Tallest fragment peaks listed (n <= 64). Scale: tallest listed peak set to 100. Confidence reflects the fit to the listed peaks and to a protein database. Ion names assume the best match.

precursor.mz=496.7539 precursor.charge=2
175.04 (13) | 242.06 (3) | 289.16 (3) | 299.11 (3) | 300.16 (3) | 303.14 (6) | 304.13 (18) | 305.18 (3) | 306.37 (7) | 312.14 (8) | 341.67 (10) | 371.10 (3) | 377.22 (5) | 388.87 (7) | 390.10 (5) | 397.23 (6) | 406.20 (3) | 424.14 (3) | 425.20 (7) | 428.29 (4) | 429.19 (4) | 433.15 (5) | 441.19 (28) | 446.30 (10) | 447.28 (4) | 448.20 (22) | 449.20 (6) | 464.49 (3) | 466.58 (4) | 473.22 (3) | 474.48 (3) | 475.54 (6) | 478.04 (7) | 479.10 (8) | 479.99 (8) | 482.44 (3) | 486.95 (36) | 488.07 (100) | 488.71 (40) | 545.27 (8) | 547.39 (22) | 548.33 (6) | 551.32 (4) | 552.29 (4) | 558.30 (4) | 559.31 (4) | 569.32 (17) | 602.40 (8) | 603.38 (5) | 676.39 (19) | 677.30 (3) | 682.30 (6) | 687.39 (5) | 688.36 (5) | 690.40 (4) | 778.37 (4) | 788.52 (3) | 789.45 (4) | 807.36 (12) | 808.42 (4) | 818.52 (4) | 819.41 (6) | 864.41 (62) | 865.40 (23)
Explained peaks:
y1	175.04
y3	377.22
y4	448.20
y5	547.39
y6	676.39
y7	807.36
y8	864.41
b4	446.30
b5	545.27
b7	687.39
b8	818.52
y7-H2O	789.45
b3-H2O	299.11
b3-NH3	300.16
b4-H2O	428.29
b4-NH3	429.19
precursor-H2O 2+	488.07
precursor-NH3 2+	488.71
y4 isotope	449.20
y5 isotope	548.33
y6 isotope	677.30
y7 isotope	808.42
y8 isotope	865.40
Candidate: KGMEVAAMR (high)
Modifications: none | Formula: C40H73N13O12S2 | Monoisotopic mass: 991.4943 Da | Explained intensity: 57% | Bond coverage: 8 of 8 | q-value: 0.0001 | Protein's organism: Trypanosoma brucei | Neutral mass: 991.493 Da | Order taken from the database: none

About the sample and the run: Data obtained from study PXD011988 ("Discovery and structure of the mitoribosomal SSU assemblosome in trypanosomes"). The sample was sourced from Trypanosoma brucei brucei TREU927. Experimental condition: strain: TREU927; material: affinity-purified mitoribosomal small subunit assembly intermediate. The peptides come from proteins digested with trypsin. Measurements were performed with LTQ Orbitrap Elite as the instrument. Fragment masses are of low resolution, good to about 0.5 m/z.